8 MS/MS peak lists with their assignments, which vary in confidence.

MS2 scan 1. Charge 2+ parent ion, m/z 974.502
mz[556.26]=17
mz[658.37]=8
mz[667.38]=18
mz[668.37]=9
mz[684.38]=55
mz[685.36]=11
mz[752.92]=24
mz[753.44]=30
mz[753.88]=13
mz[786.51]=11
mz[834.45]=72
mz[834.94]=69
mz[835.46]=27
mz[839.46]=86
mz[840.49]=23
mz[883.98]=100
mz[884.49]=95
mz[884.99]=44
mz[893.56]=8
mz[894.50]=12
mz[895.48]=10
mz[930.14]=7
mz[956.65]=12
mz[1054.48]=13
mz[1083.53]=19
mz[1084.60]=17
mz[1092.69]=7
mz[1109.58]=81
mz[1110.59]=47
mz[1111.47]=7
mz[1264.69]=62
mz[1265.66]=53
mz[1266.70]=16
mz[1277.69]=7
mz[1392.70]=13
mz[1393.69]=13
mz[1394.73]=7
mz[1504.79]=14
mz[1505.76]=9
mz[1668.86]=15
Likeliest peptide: WGVNVQPLSGAPANLYVY - 0.90
Neutral mass: 1946.989 Da
Annotated peaks:
mz[556.26]=17 b5
mz[658.37]=8 n/a
mz[667.38]=18 b6-17
mz[668.37]=9 b6-17 isotope
mz[684.38]=55 b6
mz[685.36]=11 b6 isotope
mz[752.92]=24 n/a
mz[753.44]=30 a7
mz[753.88]=13 n/a
mz[786.51]=11 n/a
mz[834.45]=72 n/a
mz[834.94]=69 n/a
mz[835.46]=27 n/a
mz[839.46]=86 y7
mz[840.49]=23 y7 isotope
mz[883.98]=100 n/a
mz[884.49]=95 n/a
mz[884.99]=44 n/a
mz[893.56]=8 n/a
mz[894.50]=12 b8
mz[895.48]=10 n/a
mz[930.14]=7 n/a
mz[956.65]=12 n/a
mz[1054.48]=13 y10
mz[1083.53]=19 n/a
mz[1084.60]=17 n/a
mz[1092.69]=7 b11-17
mz[1109.58]=81 b11
mz[1110.59]=47 b11 isotope
mz[1111.47]=7 n/a
mz[1264.69]=62 y12
mz[1265.66]=53 y12 isotope
mz[1266.70]=16 n/a
mz[1277.69]=7 b13
mz[1392.70]=13 y13
mz[1393.69]=13 y13 isotope
mz[1394.73]=7 n/a
mz[1504.79]=14 b15
mz[1505.76]=9 b15 isotope
mz[1668.86]=15 n/a

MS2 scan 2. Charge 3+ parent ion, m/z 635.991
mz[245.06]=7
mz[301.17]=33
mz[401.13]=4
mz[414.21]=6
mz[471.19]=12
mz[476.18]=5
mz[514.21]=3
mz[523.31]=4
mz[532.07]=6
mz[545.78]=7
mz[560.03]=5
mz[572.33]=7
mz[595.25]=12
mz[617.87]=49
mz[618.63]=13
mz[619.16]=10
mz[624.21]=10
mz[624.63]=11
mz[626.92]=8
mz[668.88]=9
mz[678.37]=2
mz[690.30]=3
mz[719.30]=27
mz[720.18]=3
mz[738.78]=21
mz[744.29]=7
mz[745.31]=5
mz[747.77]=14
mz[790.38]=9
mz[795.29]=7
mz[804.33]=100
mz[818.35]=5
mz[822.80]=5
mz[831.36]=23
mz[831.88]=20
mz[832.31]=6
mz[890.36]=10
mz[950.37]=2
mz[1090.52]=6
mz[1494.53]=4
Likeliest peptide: VFSLDPQYLVDDLRPE - 0.90
Neutral mass: 1904.951 Da
Annotated peaks:
mz[245.06]=7 y2
mz[301.17]=33 n/a
mz[401.13]=4 y3
mz[414.21]=6 n/a
mz[471.19]=12 n/a
mz[476.18]=5 n/a
mz[514.21]=3 y4
mz[523.31]=4 b9-18^2
mz[532.07]=6 n/a
mz[545.78]=7 n/a
mz[560.03]=5 n/a
mz[572.33]=7 n/a
mz[595.25]=12 n/a
mz[617.87]=49 n/a
mz[618.63]=13 n/a
mz[619.16]=10 n/a
mz[624.21]=10 n/a
mz[624.63]=11 y10^2
mz[626.92]=8 n/a
mz[668.88]=9 n/a
mz[678.37]=2 n/a
mz[690.30]=3 n/a
mz[719.30]=27 n/a
mz[720.18]=3 n/a
mz[738.78]=21 n/a
mz[744.29]=7 y6
mz[745.31]=5 n/a
mz[747.77]=14 n/a
mz[790.38]=9 n/a
mz[795.29]=7 n/a
mz[804.33]=100 n/a
mz[818.35]=5 n/a
mz[822.80]=5 n/a
mz[831.36]=23 b14^2
mz[831.88]=20 n/a
mz[832.31]=6 n/a
mz[890.36]=10 n/a
mz[950.37]=2 b8
mz[1090.52]=6 n/a
mz[1494.53]=4 n/a

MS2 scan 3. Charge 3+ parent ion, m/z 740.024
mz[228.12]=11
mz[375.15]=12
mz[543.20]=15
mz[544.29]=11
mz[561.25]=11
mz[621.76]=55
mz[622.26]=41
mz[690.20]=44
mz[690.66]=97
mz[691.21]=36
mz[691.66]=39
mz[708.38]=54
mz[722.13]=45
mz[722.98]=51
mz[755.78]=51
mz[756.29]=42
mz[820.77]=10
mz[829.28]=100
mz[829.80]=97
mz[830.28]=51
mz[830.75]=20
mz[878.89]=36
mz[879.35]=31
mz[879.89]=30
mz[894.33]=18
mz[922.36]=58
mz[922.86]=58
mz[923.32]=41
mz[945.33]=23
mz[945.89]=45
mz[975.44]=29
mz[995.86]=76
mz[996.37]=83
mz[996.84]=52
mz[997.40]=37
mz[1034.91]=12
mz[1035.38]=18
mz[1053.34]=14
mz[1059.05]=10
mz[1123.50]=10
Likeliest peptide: INFSVFPGHQGGPHNHTIGAM - 0.90
Neutral mass: 2217.050 Da
Annotated peaks:
mz[228.12]=11 b2
mz[375.15]=12 b3
mz[543.20]=15 b5-18
mz[544.29]=11 n/a
mz[561.25]=11 b5
mz[621.76]=55 b12^2
mz[622.26]=41 n/a
mz[690.20]=44 n/a
mz[690.66]=97 b20^3
mz[691.21]=36 n/a
mz[691.66]=39 n/a
mz[708.38]=54 b6
mz[722.13]=45 n/a
mz[722.98]=51 n/a
mz[755.78]=51 y15^2
mz[756.29]=42 n/a
mz[820.77]=10 y16-18^2 or y16-17^2
mz[829.28]=100 y16^2
mz[829.80]=97 n/a
mz[830.28]=51 n/a
mz[830.75]=20 n/a
mz[878.89]=36 y17^2
mz[879.35]=31 n/a
mz[879.89]=30 n/a
mz[894.33]=18 n/a
mz[922.36]=58 y18^2
mz[922.86]=58 n/a
mz[923.32]=41 n/a
mz[945.33]=23 n/a
mz[945.89]=45 n/a
mz[975.44]=29 n/a
mz[995.86]=76 n/a
mz[996.37]=83 y19^2
mz[996.84]=52 n/a
mz[997.40]=37 n/a
mz[1034.91]=12 n/a
mz[1035.38]=18 b20^2
mz[1053.34]=14 y20^2
mz[1059.05]=10 n/a
mz[1123.50]=10 n/a

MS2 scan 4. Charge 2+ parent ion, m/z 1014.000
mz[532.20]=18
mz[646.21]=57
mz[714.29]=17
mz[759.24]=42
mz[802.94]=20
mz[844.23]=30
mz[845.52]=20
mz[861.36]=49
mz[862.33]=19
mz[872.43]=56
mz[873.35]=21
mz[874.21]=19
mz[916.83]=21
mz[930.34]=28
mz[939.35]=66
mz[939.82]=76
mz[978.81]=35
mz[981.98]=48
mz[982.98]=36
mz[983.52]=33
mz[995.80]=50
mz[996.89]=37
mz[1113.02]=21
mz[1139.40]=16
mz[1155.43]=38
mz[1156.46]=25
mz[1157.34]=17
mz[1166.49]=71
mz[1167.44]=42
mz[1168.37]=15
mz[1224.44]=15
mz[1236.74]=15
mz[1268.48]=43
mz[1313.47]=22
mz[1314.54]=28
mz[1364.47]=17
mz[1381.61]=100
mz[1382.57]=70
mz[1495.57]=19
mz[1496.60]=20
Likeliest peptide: AVANETGAFFFLINGPEVM - 0.90
Neutral mass: 2025.985 Da
Annotated peaks:
mz[532.20]=18 y5
mz[646.21]=57 y6
mz[714.29]=17 b8
mz[759.24]=42 y7
mz[802.94]=20 n/a
mz[844.23]=30 n/a
mz[845.52]=20 n/a
mz[861.36]=49 b9
mz[862.33]=19 b9 isotope
mz[872.43]=56 y8
mz[873.35]=21 y8 isotope
mz[874.21]=19 n/a
mz[916.83]=21 n/a
mz[930.34]=28 n/a
mz[939.35]=66 n/a
mz[939.82]=76 n/a
mz[978.81]=35 n/a
mz[981.98]=48 n/a
mz[982.98]=36 n/a
mz[983.52]=33 n/a
mz[995.80]=50 n/a
mz[996.89]=37 n/a
mz[1113.02]=21 n/a
mz[1139.40]=16 n/a
mz[1155.43]=38 b11
mz[1156.46]=25 b11 isotope
mz[1157.34]=17 n/a
mz[1166.49]=71 y10
mz[1167.44]=42 y10 isotope
mz[1168.37]=15 n/a
mz[1224.44]=15 n/a
mz[1236.74]=15 n/a
mz[1268.48]=43 b12
mz[1313.47]=22 y11
mz[1314.54]=28 n/a
mz[1364.47]=17 n/a
mz[1381.61]=100 b13
mz[1382.57]=70 b13 isotope
mz[1495.57]=19 b14
mz[1496.60]=20 b14 isotope

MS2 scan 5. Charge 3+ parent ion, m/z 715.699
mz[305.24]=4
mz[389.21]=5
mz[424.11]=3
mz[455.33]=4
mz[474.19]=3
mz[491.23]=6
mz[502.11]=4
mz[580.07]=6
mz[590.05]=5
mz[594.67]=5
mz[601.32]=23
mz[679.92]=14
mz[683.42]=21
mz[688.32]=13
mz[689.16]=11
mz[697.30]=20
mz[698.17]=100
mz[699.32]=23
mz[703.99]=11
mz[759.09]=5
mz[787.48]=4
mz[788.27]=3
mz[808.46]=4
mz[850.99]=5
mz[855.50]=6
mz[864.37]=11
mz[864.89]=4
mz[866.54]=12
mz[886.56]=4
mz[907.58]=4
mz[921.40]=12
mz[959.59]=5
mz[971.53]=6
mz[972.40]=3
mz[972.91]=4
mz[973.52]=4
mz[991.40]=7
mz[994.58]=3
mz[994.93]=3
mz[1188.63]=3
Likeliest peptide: SINPDEAVAYGAAVQGAILTGQ - 0.60 or anything else - 0.40
Neutral mass: 2144.075 Da
Annotated peaks:
mz[305.24]=4 y3
mz[389.21]=5 n/a
mz[424.11]=3 n/a
mz[455.33]=4 n/a
mz[474.19]=3 n/a
mz[491.23]=6 n/a
mz[502.11]=4 n/a
mz[580.07]=6 n/a
mz[590.05]=5 n/a
mz[594.67]=5 n/a
mz[601.32]=23 n/a
mz[679.92]=14 b14^2
mz[683.42]=21 n/a
mz[688.32]=13 n/a
mz[689.16]=11 n/a
mz[697.30]=20 n/a
mz[698.17]=100 n/a
mz[699.32]=23 n/a
mz[703.99]=11 n/a
mz[759.09]=5 n/a
mz[787.48]=4 y8
mz[788.27]=3 n/a
mz[808.46]=4 n/a
mz[850.99]=5 n/a
mz[855.50]=6 b18-18^2
mz[864.37]=11 b18^2
mz[864.89]=4 n/a
mz[866.54]=12 n/a
mz[886.56]=4 y9
mz[907.58]=4 n/a
mz[921.40]=12 b19^2
mz[959.59]=5 n/a
mz[971.53]=6 b20^2
mz[972.40]=3 n/a
mz[972.91]=4 n/a
mz[973.52]=4 n/a
mz[991.40]=7 n/a
mz[994.58]=3 n/a
mz[994.93]=3 n/a
mz[1188.63]=3 b12

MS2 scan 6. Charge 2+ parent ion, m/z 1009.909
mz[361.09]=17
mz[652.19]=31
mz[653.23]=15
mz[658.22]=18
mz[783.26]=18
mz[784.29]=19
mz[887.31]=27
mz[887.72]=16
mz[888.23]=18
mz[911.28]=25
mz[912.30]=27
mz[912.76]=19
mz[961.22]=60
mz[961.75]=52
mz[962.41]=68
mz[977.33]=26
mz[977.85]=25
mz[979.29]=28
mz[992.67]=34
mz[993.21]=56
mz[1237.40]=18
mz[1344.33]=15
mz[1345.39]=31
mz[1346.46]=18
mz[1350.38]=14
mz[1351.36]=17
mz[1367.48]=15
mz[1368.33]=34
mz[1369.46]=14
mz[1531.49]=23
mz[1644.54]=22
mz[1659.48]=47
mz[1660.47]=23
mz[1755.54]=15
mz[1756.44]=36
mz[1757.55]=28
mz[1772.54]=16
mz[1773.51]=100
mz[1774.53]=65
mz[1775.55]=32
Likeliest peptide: GGNFGNQGDFNQMYQNPM - 0.90
Neutral mass: 2017.803 Da
Annotated peaks:
mz[361.09]=17 y3
mz[652.19]=31 y5
mz[653.23]=15 y5 isotope
mz[658.22]=18 b7-17
mz[783.26]=18 y6
mz[784.29]=19 n/a
mz[887.31]=27 n/a
mz[887.72]=16 n/a
mz[888.23]=18 n/a
mz[911.28]=25 y7
mz[912.30]=27 n/a
mz[912.76]=19 n/a
mz[961.22]=60 n/a
mz[961.75]=52 n/a
mz[962.41]=68 n/a
mz[977.33]=26 b10-17
mz[977.85]=25 n/a
mz[979.29]=28 n/a
mz[992.67]=34 n/a
mz[993.21]=56 n/a
mz[1237.40]=18 n/a
mz[1344.33]=15 y11
mz[1345.39]=31 n/a
mz[1346.46]=18 n/a
mz[1350.38]=14 b13-17
mz[1351.36]=17 n/a
mz[1367.48]=15 b13
mz[1368.33]=34 n/a
mz[1369.46]=14 n/a
mz[1531.49]=23 n/a
mz[1644.54]=22 n/a
mz[1659.48]=47 n/a
mz[1660.47]=23 n/a
mz[1755.54]=15 b16-17
mz[1756.44]=36 n/a
mz[1757.55]=28 n/a
mz[1772.54]=16 b16
mz[1773.51]=100 n/a
mz[1774.53]=65 n/a
mz[1775.55]=32 n/a

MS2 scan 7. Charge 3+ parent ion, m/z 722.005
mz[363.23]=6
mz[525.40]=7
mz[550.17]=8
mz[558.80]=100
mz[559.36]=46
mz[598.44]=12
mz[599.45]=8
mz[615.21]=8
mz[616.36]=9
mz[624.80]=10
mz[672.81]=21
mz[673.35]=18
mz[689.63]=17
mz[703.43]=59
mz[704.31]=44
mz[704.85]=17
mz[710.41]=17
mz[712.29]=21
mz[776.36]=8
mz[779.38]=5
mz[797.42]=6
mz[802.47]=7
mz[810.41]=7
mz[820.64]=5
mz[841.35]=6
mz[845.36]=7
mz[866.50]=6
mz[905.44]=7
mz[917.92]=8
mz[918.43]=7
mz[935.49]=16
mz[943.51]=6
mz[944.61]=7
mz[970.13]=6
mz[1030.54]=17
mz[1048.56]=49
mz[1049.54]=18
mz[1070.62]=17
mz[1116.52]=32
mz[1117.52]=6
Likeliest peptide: EKFACQIDIPNEENNNASK - 0.90
Neutral mass: 2162.993 Da
Annotated peaks:
mz[363.23]=6 n/a
mz[525.40]=7 n/a
mz[550.17]=8 n/a
mz[558.80]=100 y10^2
mz[559.36]=46 n/a
mz[598.44]=12 n/a
mz[599.45]=8 n/a
mz[615.21]=8 y11^2
mz[616.36]=9 n/a
mz[624.80]=10 n/a
mz[672.81]=21 y12^2
mz[673.35]=18 n/a
mz[689.63]=17 n/a
mz[703.43]=59 n/a
mz[704.31]=44 n/a
mz[704.85]=17 n/a
mz[710.41]=17 n/a
mz[712.29]=21 n/a
mz[776.36]=8 y7
mz[779.38]=5 n/a
mz[797.42]=6 n/a
mz[802.47]=7 b7-18
mz[810.41]=7 n/a
mz[820.64]=5 b7
mz[841.35]=6 n/a
mz[845.36]=7 n/a
mz[866.50]=6 n/a
mz[905.44]=7 y8
mz[917.92]=8 n/a
mz[918.43]=7 b8-17
mz[935.49]=16 b8
mz[943.51]=6 n/a
mz[944.61]=7 n/a
mz[970.13]=6 n/a
mz[1030.54]=17 b9-18
mz[1048.56]=49 b9
mz[1049.54]=18 b9 isotope
mz[1070.62]=17 n/a
mz[1116.52]=32 y10
mz[1117.52]=6 y10 isotope

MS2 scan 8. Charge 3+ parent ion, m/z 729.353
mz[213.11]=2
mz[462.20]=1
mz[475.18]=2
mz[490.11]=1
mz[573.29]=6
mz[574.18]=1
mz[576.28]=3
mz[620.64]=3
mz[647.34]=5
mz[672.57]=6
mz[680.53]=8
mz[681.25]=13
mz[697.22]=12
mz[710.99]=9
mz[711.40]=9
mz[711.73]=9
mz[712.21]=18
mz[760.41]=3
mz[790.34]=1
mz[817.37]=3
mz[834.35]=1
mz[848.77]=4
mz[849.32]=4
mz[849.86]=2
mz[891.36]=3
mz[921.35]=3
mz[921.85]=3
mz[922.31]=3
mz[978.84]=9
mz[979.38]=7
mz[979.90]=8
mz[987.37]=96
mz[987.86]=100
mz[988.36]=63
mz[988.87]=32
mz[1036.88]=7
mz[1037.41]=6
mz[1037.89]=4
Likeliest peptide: DSSQAKFMSQILSDGTLNDK at M+1 - 0.75 or anything else - 0.25
Neutral mass: 2185.037 Da (M+1 peak)
Annotated peaks:
mz[213.11]=2 n/a
mz[462.20]=1 n/a
mz[475.18]=2 n/a
mz[490.11]=1 n/a
mz[573.29]=6 y5-17
mz[574.18]=1 y5-17 isotope
mz[576.28]=3 n/a
mz[620.64]=3 n/a
mz[647.34]=5 y6
mz[672.57]=6 n/a
mz[680.53]=8 n/a
mz[681.25]=13 n/a
mz[697.22]=12 n/a
mz[710.99]=9 n/a
mz[711.40]=9 n/a
mz[711.73]=9 y13^2
mz[712.21]=18 b13^2
mz[760.41]=3 n/a
mz[790.34]=1 n/a
mz[817.37]=3 n/a
mz[834.35]=1 n/a
mz[848.77]=4 n/a
mz[849.32]=4 n/a
mz[849.86]=2 n/a
mz[891.36]=3 n/a
mz[921.35]=3 n/a
mz[921.85]=3 n/a
mz[922.31]=3 n/a
mz[978.84]=9 n/a
mz[979.38]=7 n/a
mz[979.90]=8 n/a
mz[987.37]=96 n/a
mz[987.86]=100 n/a
mz[988.36]=63 n/a
mz[988.87]=32 n/a
mz[1036.88]=7 n/a
mz[1037.41]=6 n/a
mz[1037.89]=4 n/a

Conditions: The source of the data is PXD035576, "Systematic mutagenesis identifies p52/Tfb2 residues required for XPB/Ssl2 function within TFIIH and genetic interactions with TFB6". Derived from Saccharomyces cerevisiae. Proteins were digested with trypsin. Which instrument? Orbitrap Eclipse. Fragment masses are of low resolution, good to about 0.5 m/z.